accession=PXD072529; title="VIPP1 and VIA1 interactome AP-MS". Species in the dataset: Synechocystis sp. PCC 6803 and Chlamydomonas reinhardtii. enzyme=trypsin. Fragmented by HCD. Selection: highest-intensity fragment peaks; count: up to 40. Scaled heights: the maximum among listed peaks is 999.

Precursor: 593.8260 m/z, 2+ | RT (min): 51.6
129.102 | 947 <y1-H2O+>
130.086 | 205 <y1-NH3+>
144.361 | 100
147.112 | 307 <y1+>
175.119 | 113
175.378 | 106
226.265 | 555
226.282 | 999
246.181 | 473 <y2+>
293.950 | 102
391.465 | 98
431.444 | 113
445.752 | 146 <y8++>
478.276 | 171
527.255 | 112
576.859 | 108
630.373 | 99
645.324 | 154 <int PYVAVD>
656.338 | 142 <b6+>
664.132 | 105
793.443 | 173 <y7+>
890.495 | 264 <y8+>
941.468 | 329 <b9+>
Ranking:
1. (pyro)-QGKPYVAVDVK, probability 99%
Elemental formula: C55H87N13O16
Precursor error: -1.6 ppm
Intensity explained: 53%
Cleavages seen: 5 of 10
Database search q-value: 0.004
Order taken from the database: Q1-K3, Y5-V6, A7-D9